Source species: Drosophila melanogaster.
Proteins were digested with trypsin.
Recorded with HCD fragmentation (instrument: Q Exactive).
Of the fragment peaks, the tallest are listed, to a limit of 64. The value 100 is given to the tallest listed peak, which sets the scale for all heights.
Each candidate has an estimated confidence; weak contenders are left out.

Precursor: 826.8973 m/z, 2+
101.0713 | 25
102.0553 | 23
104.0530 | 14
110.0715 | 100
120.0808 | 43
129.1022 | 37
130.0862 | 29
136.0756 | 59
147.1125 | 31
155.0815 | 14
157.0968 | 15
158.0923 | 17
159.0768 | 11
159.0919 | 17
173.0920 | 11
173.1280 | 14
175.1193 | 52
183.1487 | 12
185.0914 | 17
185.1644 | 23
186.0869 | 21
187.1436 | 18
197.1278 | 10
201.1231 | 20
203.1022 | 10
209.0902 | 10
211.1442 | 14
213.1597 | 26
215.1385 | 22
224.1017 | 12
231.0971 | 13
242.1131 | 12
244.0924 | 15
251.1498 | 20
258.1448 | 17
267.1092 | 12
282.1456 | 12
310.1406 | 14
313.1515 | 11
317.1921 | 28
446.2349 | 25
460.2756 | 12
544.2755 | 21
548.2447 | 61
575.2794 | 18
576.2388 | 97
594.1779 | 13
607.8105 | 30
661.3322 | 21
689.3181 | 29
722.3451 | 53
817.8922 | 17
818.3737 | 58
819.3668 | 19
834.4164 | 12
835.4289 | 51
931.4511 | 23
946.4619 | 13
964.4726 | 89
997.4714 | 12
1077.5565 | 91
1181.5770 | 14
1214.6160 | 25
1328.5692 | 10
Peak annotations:
mz,ion
175.1193,y1 +R
317.1921,y3 +AA
446.2349,y4 +E
575.2794,y5 +E
722.3451,y6 +F
835.4289,y7 +I
964.4726,y8 +E
1077.5565,y9 +L
1214.6160,y10 +H
607.8105,y10^2
209.0902,b2 +(-17.03)-QP
310.1406,b3 +T
576.2388,b5 +EH
689.3181,b6 +L
818.3737,b7 +E
931.4511,b8 +I
158.0923,y1-17
946.4619,y8-18
282.1456,a3
548.2447,a5
661.3322,a6
817.8922,prec-18^2
203.1022,internal TE-28
231.0971,internal TE
251.1498,internal HL
267.1092,internal EH
101.0713,immonium Q
102.0553,immonium E
110.0715,immonium H
120.0808,immonium F
Plausible peptides:
1) (-17.03)-QPTEHLEIFEEAAR 99%
Elemental formula: C73H109N19O25
Calculated mass: 1651.7842 Da
Explained intensity: 64%
Bonds covered: 11 of 13
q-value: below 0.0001
Observed mass: 1651.780 Da